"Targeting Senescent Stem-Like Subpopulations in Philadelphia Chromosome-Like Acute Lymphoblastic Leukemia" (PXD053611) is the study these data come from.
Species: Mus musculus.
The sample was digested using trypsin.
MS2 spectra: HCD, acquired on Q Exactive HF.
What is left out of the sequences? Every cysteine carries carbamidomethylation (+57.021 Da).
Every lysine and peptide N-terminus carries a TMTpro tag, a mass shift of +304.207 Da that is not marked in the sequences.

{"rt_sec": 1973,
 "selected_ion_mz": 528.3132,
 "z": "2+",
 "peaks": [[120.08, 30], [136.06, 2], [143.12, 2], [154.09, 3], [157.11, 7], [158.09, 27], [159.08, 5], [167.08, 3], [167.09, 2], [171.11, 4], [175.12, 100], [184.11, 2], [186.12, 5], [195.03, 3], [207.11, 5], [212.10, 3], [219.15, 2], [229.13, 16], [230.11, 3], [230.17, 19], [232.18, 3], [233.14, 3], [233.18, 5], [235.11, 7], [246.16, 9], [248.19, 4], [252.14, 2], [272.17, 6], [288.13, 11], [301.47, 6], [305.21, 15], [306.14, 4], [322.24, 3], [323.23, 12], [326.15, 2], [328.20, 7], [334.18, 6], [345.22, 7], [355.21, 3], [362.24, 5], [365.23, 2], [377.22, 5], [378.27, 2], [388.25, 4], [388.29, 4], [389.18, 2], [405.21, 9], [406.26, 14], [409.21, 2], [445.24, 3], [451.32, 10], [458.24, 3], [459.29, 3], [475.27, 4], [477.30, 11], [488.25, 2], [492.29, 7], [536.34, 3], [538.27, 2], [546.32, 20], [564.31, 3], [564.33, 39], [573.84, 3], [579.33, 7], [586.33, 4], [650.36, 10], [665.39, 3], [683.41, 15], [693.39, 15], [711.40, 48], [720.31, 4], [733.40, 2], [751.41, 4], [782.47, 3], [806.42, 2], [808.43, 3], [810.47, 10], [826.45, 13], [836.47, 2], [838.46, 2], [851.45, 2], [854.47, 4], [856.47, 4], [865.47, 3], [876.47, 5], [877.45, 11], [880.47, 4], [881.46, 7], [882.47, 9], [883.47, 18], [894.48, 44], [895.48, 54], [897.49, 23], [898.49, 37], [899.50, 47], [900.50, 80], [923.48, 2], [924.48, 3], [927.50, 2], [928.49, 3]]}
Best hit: TASFVAR (confidence 99%)
Molecular formula: C41[13C]7H79N11[15N]2O13 | Mass error: +2.1 ppm | Cleavages seen: 6 of 6 | Observed mass: 1054.612 Da | Order not fixed by the main ion series: none
Ion assignments:
- 120.08: imm(F)
- 157.11: y1-H2O
- 158.09: y1-NH3
- 175.12: y1
- 229.13: y2-NH3
- 246.16: y2
- 288.13: internal-ASF-H2O
- 305.21: whole tag
- 306.14: internal-ASF
- 328.20: y3-NH3
- 334.18: internal-SFV
- 345.22: y3
- 378.27: a1
- 405.21: internal-ASFV
- 406.26: b1
- 459.29: b2-H2O
- 475.27: y4-NH3
- 477.30: b2
- 492.29: y4
- 536.34: a3
- 546.32: b3-H2O
- 564.33: b3
- 579.33: y5
- 650.36: y6
- 683.41: a4
- 693.39: b4-H2O
- 711.40: b4
- 782.47: a5
- 810.47: b5